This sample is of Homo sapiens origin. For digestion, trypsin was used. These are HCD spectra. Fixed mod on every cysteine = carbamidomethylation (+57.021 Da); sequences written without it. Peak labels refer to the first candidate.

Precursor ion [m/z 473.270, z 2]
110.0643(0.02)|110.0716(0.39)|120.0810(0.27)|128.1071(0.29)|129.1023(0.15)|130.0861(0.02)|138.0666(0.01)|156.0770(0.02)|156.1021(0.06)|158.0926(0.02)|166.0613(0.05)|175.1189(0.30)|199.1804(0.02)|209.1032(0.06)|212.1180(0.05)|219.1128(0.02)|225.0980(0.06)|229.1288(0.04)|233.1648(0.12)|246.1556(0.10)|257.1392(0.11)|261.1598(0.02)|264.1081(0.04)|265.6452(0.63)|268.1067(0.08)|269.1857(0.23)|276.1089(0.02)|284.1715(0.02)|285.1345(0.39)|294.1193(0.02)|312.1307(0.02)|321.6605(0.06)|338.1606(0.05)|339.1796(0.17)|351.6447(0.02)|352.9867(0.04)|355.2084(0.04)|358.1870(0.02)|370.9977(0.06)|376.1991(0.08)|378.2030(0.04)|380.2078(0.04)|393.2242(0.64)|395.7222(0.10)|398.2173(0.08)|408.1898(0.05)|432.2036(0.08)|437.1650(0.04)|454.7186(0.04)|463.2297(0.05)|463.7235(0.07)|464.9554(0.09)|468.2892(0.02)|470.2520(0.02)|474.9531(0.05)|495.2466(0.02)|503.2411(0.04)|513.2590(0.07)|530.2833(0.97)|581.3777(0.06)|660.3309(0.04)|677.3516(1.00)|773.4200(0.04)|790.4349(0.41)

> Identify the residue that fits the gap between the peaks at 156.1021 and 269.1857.
The distance between the peaks is 113.0836, which fits the residue mass of leucine or isoleucine (L/I), 113.0841.

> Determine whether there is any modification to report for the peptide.
Yes. On the peptide: acetylation on the N-terminus.

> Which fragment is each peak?
110.07: immonium H, 120.08: immonium F, 128.11: a1, 156.10: b1, 158.09: y1-NH3, 175.12: y1, 219.11: int(FA), 229.13: y2-NH3, 233.16: int(LF-CO), 246.16: y2, 257.14: int(FH-CO), 261.16: int(LF), 265.65: y4++, 269.19: b2, 285.13: int(FH), 339.18: y5++, 376.20: y3-NH3, 393.22: y3, 395.72: y6++, 398.22: int(LFH), 432.20: int(FHF), 503.24: int(FHFA), 513.26: y4-NH3, 530.28: y4, 660.33: y5-NH3, 677.35: y5, 790.43: y6

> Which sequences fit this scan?
- [Acetyl]-ILFHFAR, confident

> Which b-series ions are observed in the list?
b1 and b2.

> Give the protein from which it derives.
ADP-ribosylation factor-binding protein GGA1 (GGA1, Q9UJY5), residues 525 to 531.

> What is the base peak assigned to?
The peak at m/z 677.3516 is the ion y5, which here means the last 5 residues (FHFAR), charge 1+.